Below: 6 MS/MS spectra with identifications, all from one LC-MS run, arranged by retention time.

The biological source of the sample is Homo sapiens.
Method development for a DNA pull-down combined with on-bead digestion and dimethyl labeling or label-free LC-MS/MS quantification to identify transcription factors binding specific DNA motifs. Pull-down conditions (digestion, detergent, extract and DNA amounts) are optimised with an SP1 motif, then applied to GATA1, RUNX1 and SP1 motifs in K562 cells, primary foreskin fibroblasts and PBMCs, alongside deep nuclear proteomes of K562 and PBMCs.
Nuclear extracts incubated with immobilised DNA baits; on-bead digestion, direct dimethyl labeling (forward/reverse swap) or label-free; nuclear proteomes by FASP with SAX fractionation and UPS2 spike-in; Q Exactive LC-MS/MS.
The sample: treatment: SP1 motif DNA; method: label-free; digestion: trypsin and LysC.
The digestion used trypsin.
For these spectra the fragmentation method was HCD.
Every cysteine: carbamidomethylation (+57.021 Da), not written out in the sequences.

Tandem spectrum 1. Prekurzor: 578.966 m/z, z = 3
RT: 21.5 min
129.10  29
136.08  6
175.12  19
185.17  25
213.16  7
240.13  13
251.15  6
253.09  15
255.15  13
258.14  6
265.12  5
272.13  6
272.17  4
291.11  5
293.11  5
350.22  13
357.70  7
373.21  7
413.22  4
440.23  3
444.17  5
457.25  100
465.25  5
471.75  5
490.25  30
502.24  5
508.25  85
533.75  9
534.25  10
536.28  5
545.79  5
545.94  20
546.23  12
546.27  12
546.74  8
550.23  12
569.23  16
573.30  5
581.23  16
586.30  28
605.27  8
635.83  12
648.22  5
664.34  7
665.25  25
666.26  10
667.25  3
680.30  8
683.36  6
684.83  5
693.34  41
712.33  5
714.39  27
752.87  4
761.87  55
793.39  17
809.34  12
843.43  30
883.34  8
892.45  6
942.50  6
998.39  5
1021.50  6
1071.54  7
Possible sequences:
1) VLHN[+0.9840]AQEVEKEPGQR	very strong, 98%
Theoretical neutral mass: 1733.8697 Da
Assigned peaks:
y_1 175.12
a_2 185.17
b_2 213.16
int EK-H2O 240.13
int LH 251.15
int HN[+0.9840] 253.09
int EK 258.14
b_3 350.22
y_6++ 357.70
y_7-H2O++ 413.22
y_4-NH3 440.23
int N[+0.9840]AQE 444.17
y_4 457.25
b_4 465.25
y_8++ 471.75
b_9-H2O++ 502.24
y_13+++ 508.25
b_5 536.28
y_14+++ 545.94
y_5 586.30
y_11++ 635.83
b_6 664.34
y_12-NH3++ 684.83
y_12++ 693.34
y_6 714.39
y_13-H2O++ 752.87
y_13++ 761.87
b_7 793.39
y_7 843.43
b_8 892.45
y_8 942.50
b_9 1021.50
y_9 1071.54

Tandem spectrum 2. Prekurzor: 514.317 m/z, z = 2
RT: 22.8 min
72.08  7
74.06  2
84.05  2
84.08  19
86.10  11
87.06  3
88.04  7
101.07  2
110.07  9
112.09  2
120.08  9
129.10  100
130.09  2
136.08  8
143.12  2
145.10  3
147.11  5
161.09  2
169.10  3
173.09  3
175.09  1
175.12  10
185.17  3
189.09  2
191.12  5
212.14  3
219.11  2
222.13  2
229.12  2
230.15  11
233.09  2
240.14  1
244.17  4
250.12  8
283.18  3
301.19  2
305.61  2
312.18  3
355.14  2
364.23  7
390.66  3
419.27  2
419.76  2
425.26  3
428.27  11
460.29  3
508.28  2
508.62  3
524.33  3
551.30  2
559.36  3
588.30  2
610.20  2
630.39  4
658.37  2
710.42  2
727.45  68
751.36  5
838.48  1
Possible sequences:
1) ATKPAVTLAR	very strong, 99%
Theoretical neutral mass: 1026.6186 Da
Assigned peaks:
immonium V 72.08
immonium T 74.06
immonium K-NH3 84.08
immonium L/I 86.10
immonium R-NH3 112.09
a_2 145.10
b_2 173.09
y_1 175.12
b_3-H2O 283.18
b_3 301.19
y_7++ 364.23
y_8-H2O++ 419.27
y_8-NH3++ 419.76
y_8++ 428.27
y_4 460.29
y_6 630.39
y_7-NH3 710.42
y_7 727.45

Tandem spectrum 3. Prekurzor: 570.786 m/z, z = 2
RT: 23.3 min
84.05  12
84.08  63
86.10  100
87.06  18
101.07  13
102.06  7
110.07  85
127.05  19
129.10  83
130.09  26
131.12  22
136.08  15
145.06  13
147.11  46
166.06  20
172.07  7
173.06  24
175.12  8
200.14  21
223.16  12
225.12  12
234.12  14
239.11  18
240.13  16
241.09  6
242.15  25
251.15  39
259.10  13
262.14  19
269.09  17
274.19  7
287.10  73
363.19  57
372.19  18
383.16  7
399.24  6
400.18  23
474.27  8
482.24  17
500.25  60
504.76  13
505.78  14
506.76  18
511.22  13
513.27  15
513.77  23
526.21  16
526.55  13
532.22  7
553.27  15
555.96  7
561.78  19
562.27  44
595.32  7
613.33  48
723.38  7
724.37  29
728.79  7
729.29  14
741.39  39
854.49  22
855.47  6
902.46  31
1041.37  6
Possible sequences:
1) N[+0.9840]GNLQLHTDK	very strong, 98%
Theoretical neutral mass: 1139.5571 Da
Assigned peaks:
immonium Q-NH3 84.05
immonium K-NH3 84.08
immonium L/I 86.10
immonium N 87.06
immonium Q 101.07
immonium H 110.07
y_1-H2O 129.10
y_1-NH3 130.09
a_2 145.06
y_1 147.11
int GN 172.07
b_2 173.06
int LH-CO 223.16
int HT 239.11
int LQ 242.15
int LH 251.15
a_3 259.10
y_2 262.14
b_3-H2O 269.09
b_3 287.10
y_3 363.19
a_4 372.19
b_4-NH3 383.16
b_4 400.18
y_4-H2O 482.24
y_4 500.25
y_9-NH3++ 504.76
b_5-NH3 511.22
y_9++ 513.27
precursor-H2O++ 561.78
precursor-NH3++ 562.27
y_5-H2O 595.32
y_5 613.33
y_6-H2O 723.38
y_6-NH3 724.37
y_6 741.39
y_7 854.49

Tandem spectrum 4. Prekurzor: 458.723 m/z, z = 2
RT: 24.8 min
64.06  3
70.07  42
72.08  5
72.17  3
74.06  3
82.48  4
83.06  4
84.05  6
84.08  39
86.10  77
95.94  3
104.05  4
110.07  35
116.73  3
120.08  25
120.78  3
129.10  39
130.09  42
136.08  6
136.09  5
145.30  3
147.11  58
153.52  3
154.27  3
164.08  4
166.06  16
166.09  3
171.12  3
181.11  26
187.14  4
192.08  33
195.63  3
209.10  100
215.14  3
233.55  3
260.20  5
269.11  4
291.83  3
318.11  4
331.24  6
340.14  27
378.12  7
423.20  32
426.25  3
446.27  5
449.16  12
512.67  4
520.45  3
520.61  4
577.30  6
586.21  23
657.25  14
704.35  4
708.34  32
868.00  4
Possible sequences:
1) AHMMN[+0.9840]AIK	very strong, 99%
Theoretical neutral mass: 915.4306 Da
Assigned peaks:
immonium K-NH3 84.08
immonium L/I 86.10
immonium M 104.05
immonium H 110.07
y_1-H2O 129.10
y_1-NH3 130.09
y_1 147.11
a_2 181.11
b_2 209.10
y_2 260.20
int HM 269.11
int MN[+0.9840]A 318.11
y_3 331.24
b_3 340.14
int MMN[+0.9840] 378.12
y_7++ 423.20
int MMN[+0.9840]A 449.16
y_5 577.30
b_5 586.21
b_6 657.25
y_6 708.34

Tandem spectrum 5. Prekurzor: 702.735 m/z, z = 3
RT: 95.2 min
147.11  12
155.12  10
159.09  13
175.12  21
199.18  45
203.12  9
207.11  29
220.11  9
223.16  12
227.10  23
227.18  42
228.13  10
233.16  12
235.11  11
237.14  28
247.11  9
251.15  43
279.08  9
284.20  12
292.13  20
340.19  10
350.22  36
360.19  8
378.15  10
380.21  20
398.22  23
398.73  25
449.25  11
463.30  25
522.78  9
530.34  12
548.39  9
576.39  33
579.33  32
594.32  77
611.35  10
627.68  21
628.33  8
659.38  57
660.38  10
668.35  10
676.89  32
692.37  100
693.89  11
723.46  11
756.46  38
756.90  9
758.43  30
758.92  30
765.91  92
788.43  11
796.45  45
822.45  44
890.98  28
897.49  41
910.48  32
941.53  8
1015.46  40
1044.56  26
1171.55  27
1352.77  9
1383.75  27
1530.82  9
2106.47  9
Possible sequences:
1) LLVHLFPELFTHENLRK	very strong, 99%
Theoretical neutral mass: 2105.1786 Da
Assigned peaks:
y_1 147.11
a_2 199.18
int HL-CO 223.16
int PE 227.10
b_2 227.18
int NL 228.13
int VH 237.14
int HL 251.15
int PEL 340.19
int LVH 350.22
int HLF 398.22
y_6++ 398.73
y_7++ 449.25
b_4 463.30
y_8++ 522.78
y_4 530.34
a_5 548.39
b_5 576.39
y_9++ 579.33
y_14+++ 594.32
y_5 659.38
y_11++ 692.37
b_6 723.46
y_12-H2O++ 756.90
y_12++ 765.91
y_6 796.45
y_13++ 822.45
y_14++ 890.98
y_7 897.49
y_8 1044.56
y_11 1383.75
y_12 1530.82

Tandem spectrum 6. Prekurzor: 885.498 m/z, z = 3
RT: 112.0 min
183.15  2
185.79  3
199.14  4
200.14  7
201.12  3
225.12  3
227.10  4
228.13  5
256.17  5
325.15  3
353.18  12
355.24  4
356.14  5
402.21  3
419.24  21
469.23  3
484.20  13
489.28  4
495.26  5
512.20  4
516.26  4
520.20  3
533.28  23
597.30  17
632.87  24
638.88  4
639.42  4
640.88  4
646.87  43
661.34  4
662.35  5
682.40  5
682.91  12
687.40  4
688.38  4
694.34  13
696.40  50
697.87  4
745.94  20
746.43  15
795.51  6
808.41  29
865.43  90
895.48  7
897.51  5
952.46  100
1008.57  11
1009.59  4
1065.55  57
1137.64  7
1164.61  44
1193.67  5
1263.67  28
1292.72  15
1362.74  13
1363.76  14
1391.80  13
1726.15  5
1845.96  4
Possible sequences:
1) AGPEELGKILQGVVVVLSGFQNPFR	very strong, 99%
Theoretical neutral mass: 2653.4592 Da
Assigned peaks:
int VV 199.14
int LS 201.12
int PE 227.10
int GVV 256.17
int ILQ 355.24
int PEE 356.14
y_3-NH3 402.21
y_3 419.24
int PEEL 469.23
b_5 484.20
y_4-NH3 516.26
y_4 533.28
b_6 597.30
b_13++ 646.87
y_5 661.34
b_14-H2O++ 687.40
b_14++ 696.40
b_15++ 745.94
y_6 808.41
y_7 865.43
b_9 895.48
y_8 952.46
b_10 1008.57
y_9 1065.55
y_10 1164.61
b_12 1193.67
y_11 1263.67
b_13 1292.72
y_12 1362.74
b_14 1391.80